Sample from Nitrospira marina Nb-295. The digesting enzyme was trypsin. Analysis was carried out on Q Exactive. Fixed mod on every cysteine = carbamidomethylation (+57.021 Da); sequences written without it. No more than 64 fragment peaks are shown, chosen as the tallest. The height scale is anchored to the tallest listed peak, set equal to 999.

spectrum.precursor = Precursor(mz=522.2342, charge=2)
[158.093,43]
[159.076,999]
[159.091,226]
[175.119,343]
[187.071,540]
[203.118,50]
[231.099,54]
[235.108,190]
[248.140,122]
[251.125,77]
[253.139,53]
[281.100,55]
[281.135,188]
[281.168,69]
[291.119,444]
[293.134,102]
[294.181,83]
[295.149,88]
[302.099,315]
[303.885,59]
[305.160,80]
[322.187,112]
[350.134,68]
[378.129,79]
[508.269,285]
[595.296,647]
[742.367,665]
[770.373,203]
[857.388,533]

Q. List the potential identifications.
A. DADFSWFR
Probability correct: 99%

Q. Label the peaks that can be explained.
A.
158.093,y1-NH3
159.076,a2
159.091,immonium W
175.119,y1
187.071,b2
235.108,internal-FS
302.099,b3
305.160,y2-NH3
322.187,y2
350.134,internal-DFS
508.269,y3
595.296,y4
742.367,y5
857.388,y6

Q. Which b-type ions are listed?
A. b2 and b3.

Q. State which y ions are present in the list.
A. y1, y2, y3, y4, y5 and y6.

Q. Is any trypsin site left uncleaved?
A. No missed cleavages.

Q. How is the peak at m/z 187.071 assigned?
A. The annotation at m/z 187.071 is b2, which stands for the first 2 residues (DA), charge 1+.